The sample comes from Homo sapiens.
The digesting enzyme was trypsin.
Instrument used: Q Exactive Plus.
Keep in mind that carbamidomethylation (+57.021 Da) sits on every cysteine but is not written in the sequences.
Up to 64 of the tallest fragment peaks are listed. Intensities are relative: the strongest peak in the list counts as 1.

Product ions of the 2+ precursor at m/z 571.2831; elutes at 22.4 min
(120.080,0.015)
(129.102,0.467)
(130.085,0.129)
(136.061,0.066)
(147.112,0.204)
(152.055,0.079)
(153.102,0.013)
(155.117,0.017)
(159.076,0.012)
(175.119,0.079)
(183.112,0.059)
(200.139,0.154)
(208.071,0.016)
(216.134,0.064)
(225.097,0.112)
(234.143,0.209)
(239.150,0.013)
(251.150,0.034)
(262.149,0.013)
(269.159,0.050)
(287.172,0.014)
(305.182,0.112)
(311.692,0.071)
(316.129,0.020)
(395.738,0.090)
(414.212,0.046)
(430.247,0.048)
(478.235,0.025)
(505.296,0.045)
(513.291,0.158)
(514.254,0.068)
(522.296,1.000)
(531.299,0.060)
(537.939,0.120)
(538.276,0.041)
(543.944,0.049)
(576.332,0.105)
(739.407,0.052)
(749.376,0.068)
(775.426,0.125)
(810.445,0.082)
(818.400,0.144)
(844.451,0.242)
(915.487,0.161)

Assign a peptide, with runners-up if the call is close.
1. KAS[+79.9663]AQASLASK (confident, 99%)

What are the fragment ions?
ion	m/z
y1-H2O	129.10
y1-NH3	130.09
y1	147.11
int AS	159.08
b2-NH3	183.11
b2	200.14
y2-H2O	216.13
y2	234.14
b3-H3PO4	269.16
y3-H2O	287.17
y3	305.18
y5	505.30
prec-H3PO4++	522.30
y6	576.33
b8-H3PO4	739.41
y8	775.43
b9-H3PO4	810.45
y9-H3PO4	844.45
y10-H3PO4	915.49

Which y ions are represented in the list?
y1, y2, y3, y5, y6 and y8.

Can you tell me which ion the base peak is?
The identity of the m/z 522.296 peak is prec-H3PO4++: the whole peptide after loss of phosphoric acid.

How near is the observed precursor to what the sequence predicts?
The calculated m/z is 571.2843, so the error is -2.1 ppm.